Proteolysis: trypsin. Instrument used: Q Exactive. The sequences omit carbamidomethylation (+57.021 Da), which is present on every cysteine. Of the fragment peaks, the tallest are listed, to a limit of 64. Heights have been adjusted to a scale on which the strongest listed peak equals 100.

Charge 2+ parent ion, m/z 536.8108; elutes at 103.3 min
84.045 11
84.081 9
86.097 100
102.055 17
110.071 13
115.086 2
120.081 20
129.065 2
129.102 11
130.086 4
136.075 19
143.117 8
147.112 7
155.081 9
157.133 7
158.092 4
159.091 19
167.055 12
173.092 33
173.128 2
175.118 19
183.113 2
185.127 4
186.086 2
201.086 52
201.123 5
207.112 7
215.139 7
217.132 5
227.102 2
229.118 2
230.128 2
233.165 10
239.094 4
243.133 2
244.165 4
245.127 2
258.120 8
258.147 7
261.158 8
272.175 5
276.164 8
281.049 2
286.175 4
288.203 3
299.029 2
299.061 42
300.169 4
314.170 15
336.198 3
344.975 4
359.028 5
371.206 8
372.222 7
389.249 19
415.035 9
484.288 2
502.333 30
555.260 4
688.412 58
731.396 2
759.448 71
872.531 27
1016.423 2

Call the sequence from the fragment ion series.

The uncharged mass of the precursor at m/z 536.8108 (2+) is 1071.607 Da.

Series: y; read from: C-terminus; start: water plus a proton (19.018):
y1 175.118: +156.100 = R
y2 276.164: +101.046 = T
y3 389.249: +113.085 = L/I
y4 502.333: +113.084 = L/I
y5 688.412: +186.079 = W
y6 759.448: +71.036 = A
y7 872.531: +113.083 = L/I
Final y -> MH+: 200.08 = a gap (could be A + E, in either order)

The b ladder begins at 1.007 (a proton) and is read from the N-terminus:
b2 201.086: +200.079 = a gap (could be A + E, in either order)
b3 314.170: +113.084 = L/I

From these steps alone: [gap 200.079]LAWLLTR. Each L may be isoleucine.

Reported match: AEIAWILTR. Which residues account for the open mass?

200.079 = AE (calculated 200.080)
Its calculated mass is 1071.608 Da, and the precursor gives 1071.607.

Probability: 0.99
Interpreted peaks: 86.097 [L/I immonium], 759.448 [y6], 688.412 [y5], 201.086 [b2], 173.092 [a2], 502.333 [y4], 872.531 [y7], 389.249 [y3], 175.118 [y1], 159.091 [W immonium], 102.055 [E immonium], 314.170 [b3], 84.045 [E-H2O immonium], 371.206 [int. IAW], 276.164 [y2], 372.222 [y3-NH3], 157.133 [int. IA-CO], 215.139 [int. LT], 272.175 [int. WI-CO], 286.175 [a3], 185.127 [int. IA], 158.092 [y1-NH3], 300.169 [int. WI], 336.198 [y5-NH3^2], 243.133 [int. EI], 484.288 [int. IAWI]